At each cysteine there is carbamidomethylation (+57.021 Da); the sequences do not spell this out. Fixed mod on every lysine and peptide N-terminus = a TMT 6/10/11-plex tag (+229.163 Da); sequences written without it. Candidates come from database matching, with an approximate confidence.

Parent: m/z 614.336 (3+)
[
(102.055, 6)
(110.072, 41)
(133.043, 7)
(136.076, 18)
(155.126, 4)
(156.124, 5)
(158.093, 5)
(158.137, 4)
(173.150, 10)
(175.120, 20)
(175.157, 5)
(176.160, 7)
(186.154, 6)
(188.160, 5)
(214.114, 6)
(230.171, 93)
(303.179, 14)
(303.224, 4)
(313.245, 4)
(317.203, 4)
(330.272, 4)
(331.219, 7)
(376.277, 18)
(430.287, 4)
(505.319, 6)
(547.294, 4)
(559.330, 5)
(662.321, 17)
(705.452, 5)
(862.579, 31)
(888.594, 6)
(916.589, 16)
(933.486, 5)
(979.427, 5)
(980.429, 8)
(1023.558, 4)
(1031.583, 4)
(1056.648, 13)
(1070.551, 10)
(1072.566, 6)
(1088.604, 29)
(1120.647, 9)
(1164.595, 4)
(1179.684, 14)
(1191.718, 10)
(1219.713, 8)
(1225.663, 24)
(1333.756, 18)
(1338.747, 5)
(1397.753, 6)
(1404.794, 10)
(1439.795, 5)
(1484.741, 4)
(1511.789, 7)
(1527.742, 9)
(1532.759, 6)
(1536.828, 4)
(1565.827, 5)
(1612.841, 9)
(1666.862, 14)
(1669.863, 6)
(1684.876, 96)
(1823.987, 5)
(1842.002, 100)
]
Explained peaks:
- 376.277: y1+ +K
- 505.319: y2+ +E
- 862.579: y3+ +K
- 1179.684: y6+ +MAD
- 331.219: b1+ +T
- 547.294: b3+ +SE
- 662.321: b4+ +D
- 979.427: b7+ +MAD
- 303.224: a1+
- 102.055: immonium E
- 230.171: tag ion
Candidate peptides: {"TSEDMADKEK": "90%"}
Formula: C69[13C]12H136N15[15N]3O27S | Matched intensity: 24% | Bond coverage: 6 of 9 | Source protein: Biorientation of chromosomes in cell division protein 1-like 1 (BOD1L1, Q8NFC6) | Residues: 252-261 | Observed mass: 1839.986 Da

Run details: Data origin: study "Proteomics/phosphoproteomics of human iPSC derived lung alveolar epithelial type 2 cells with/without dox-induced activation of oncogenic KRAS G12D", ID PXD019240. Sample: Homo sapiens. Experimental condition: strain: iPSC line with NKX2-1 GFP and SFTPC tdTomato reporters; material: iPSC-derived alveolar epithelial type 2 cells; genotype: doxycycline-inducible KRAS G12D in AAVS1; extract: whole proteome; tmt mix: doxycycline vs vehicle. Enzyme: trypsin. Spectra were acquired on Q Exactive HF-X. Fragment peaks have been charge-reduced to 1+ wherever their charge could be determined.